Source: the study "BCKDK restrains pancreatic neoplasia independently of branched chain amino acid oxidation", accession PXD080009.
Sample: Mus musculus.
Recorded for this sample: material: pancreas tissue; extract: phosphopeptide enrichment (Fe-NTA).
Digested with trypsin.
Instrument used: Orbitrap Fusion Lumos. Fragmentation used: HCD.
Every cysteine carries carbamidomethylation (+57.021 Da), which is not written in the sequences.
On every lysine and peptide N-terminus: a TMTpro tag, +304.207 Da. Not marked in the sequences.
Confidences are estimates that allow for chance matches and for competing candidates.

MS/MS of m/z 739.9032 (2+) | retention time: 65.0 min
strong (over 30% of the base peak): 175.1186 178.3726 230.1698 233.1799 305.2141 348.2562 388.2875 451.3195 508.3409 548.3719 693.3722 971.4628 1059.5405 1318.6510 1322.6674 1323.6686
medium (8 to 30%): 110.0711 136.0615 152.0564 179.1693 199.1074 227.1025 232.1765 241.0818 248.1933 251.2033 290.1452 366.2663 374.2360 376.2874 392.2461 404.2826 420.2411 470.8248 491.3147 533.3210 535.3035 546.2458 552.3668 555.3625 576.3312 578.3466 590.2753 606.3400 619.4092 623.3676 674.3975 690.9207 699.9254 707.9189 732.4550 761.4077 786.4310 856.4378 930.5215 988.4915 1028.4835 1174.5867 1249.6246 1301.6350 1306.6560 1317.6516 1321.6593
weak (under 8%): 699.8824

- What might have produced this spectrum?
  * SVSDYDGK: very strong

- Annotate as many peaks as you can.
  - 305.2141: whole tag
- 392.2461: b_1
- 451.3195: y_1
- 491.3147: b_2
- 508.3409: y_2
- 578.3466: b_3
- 606.3400: y_3-NH3
- 623.3676: y_3
- 693.3722: b_4
- 786.4310: y_4
- 856.4378: b_5
- 971.4628: b_6
- 988.4915: y_6
- 1028.4835: b_7

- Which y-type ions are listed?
  y1, y2, y3, y4 and y6.

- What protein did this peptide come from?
  Protein disulfide-isomerase (P4hb, P09103), residues 266 to 273.

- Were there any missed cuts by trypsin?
  None.